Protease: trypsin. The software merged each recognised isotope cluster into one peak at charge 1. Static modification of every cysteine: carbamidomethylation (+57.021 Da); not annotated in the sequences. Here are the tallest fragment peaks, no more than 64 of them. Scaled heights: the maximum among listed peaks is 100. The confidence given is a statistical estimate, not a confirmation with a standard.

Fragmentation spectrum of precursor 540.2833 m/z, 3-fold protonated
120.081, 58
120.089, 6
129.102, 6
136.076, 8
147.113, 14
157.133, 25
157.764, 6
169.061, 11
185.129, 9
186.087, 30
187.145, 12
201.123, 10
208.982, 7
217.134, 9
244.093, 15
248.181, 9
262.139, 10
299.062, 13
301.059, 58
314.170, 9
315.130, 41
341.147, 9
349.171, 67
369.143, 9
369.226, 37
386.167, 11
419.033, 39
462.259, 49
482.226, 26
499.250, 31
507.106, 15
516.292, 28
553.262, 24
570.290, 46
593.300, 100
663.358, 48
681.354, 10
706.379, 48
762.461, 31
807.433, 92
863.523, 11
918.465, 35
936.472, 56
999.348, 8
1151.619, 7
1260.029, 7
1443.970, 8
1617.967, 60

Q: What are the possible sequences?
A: ANEALAIETLMISDK
Confidence: 99%
Next best: none

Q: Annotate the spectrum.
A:
- 129.102: y1-H2O
- 147.113: y1
- 157.133: int(AL-CO)
- 169.061: b2-NH3
- 185.129: int(AL)
- 186.087: b2
- 201.123: int(IS)
- 244.093: int(NE)
- 262.139: y2
- 314.170: int(EAL)
- 315.130: b3
- 349.171: y3
- 369.143: b4-NH3
- 386.167: b4
- 462.259: y4
- 482.226: b5-NH3
- 499.250: b5
- 553.262: b6-NH3
- 570.290: b6
- 593.300: y5
- 706.379: y6
- 807.433: y7
- 918.465: y8-H2O
- 936.472: y8

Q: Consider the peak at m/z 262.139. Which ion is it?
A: The peak at m/z 262.139 is y2: the last 2 residues (DK), charge 1+.